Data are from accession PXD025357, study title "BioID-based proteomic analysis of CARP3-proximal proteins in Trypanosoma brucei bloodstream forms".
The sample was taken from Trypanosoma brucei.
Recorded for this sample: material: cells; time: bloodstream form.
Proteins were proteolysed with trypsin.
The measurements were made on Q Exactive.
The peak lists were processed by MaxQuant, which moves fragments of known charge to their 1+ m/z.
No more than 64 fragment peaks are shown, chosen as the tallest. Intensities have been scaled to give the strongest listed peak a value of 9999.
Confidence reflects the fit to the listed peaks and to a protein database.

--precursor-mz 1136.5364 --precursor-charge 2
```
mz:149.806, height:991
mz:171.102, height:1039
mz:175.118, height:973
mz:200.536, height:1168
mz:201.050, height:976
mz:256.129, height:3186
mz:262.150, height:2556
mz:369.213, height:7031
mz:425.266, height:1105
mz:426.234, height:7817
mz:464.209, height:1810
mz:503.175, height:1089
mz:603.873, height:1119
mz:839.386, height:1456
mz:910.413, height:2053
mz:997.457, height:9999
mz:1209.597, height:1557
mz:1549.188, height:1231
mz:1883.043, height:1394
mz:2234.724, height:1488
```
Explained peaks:
  175.118 y1
  262.150 y2
  464.209 y4
  839.386 y7
  997.457 y9
  1209.597 y11
  256.129 b2
  369.213 b3
  426.234 b4
Putative peptide: [+27.9949]-NILGYTDEELVSADFISDSR (fairly confident)
Modifications: formylation on the N-terminus
Calculated monoisotopic mass: 2271.0543 Da
Precursor error: +1.7 ppm
Share of listed intensity explained: 73%
Backbone bonds with an ion: 9 of 19
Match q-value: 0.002
Source protein: Glyceraldehyde-3-phosphate dehydrogenase, glycosomal (P22512)
Stretches of unproven order: N1-I2, Y5-E9, L10-V11, S12-A13, D14-I16, S17-D18